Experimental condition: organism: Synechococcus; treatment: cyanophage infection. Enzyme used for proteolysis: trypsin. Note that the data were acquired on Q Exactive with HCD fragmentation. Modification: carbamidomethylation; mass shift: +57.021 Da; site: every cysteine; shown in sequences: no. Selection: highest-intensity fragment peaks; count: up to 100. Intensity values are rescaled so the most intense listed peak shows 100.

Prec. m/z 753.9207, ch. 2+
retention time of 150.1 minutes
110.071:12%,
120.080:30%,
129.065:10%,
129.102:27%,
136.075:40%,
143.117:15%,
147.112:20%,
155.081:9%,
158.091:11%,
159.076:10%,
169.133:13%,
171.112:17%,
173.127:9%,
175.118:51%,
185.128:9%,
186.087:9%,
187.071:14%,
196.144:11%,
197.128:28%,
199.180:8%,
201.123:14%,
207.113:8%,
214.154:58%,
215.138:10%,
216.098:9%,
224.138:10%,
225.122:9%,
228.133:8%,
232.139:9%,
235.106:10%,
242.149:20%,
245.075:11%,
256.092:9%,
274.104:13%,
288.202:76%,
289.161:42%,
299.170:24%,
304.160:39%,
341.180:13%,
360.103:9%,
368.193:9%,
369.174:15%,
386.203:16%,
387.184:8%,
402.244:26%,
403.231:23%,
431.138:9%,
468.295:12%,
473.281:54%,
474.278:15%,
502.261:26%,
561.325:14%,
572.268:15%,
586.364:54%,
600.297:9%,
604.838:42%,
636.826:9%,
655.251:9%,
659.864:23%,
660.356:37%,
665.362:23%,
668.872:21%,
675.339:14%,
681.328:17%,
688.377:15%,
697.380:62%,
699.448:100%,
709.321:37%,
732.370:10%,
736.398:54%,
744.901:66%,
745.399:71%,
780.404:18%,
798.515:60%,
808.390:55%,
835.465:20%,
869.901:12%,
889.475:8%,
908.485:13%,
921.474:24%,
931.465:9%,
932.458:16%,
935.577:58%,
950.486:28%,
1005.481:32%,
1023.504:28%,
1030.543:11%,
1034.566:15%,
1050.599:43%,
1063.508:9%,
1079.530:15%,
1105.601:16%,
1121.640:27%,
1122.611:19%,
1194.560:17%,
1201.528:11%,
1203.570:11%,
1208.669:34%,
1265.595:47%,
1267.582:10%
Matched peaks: y1 (175.118), y2 (232.139), y3 (289.161), y4 (402.244), y5 (473.281), y6 (586.364), y7 (699.448), y8 (798.515), y9 (935.577), y9^2 (468.295), y10 (1050.599), y11 (1121.640), y11^2 (561.325), y12 (1208.669), y12^2 (604.838), y13^2 (668.872), y14^2 (697.380), b2 (171.112), b3 (299.170), b4 (386.203), b6 (572.268), b7 (709.321), b8 (808.390), b9 (921.474), b10 (1034.566), b11 (1105.601), y1-NH3 (158.091), y13-H2O^2 (659.864), y13-NH3^2 (660.356), y14-H2O^2 (688.377), b4-H2O (368.193), b4-NH3 (369.174), a2 (143.117), a7 (681.328), parent-NH3^2 (745.399), internal SA (159.076), internal LA (185.128), internal GQ (186.087), internal AD (187.071), internal QS (216.098), internal LGG (228.133), internal ALG (242.149), internal SAD-H2O (256.092), internal SAD (274.104), imm(H) (110.071)
Plausible peptides:
1. LGQSADHVILALGGR, probability 99%
PTMs: none
Calculated monoisotopic mass: 1505.8314 Da
Matched intensity: 54%
Precursor neutral mass: 1505.827 Da
Stretches of unproven order: none